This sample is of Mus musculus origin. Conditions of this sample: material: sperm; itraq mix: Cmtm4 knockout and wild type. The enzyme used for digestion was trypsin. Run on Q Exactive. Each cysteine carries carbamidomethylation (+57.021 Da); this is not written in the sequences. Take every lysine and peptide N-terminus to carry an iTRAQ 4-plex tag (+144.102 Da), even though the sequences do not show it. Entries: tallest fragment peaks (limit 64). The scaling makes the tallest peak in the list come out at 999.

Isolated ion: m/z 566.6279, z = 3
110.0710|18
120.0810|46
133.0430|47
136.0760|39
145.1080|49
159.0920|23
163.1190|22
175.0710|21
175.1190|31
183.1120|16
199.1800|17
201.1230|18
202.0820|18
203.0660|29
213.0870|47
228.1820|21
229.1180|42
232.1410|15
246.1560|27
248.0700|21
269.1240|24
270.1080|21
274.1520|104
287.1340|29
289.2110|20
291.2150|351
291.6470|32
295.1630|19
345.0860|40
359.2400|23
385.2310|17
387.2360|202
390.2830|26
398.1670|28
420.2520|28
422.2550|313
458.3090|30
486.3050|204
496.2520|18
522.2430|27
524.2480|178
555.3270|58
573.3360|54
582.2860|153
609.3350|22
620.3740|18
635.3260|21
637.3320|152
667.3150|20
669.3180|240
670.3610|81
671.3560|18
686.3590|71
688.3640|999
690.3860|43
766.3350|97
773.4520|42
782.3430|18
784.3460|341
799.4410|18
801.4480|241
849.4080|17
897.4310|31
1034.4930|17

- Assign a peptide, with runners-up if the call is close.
  EIVSDLIDSCMK, 0.99

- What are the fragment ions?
  688.3640 = b(5), 291.2150 = y(1), 784.3460 = y(5), 422.2550 = y(2), 801.4480 = b(6), 669.3180 = y(4), 486.3050 = b(3), 387.2360 = b(2), 582.2860 = y(3), 274.1520 = b(1), 766.3350 = y(5)-H2O, 555.3270 = b(4)-H2O, 573.3360 = b(4), 145.1080 = whole tag, 133.0430 = Imm-C(cam), 773.4520 = a(6), 229.1180 = int DL, 291.6470 = y(3)++, 897.4310 = y(6), 458.3090 = a(3), 203.0660 = int SD, 246.1560 = a(1), 359.2400 = a(2), 248.0700 = int SC, 175.0710 = int SD-CO, 201.1230 = int DL-CO

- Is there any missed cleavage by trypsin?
  The peptide contains none.

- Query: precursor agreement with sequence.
  The theoretical value, m/z 566.6279, yields a relative error of 0.0 ppm.

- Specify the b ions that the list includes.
  b1, b2, b3, b4, b5 and b6.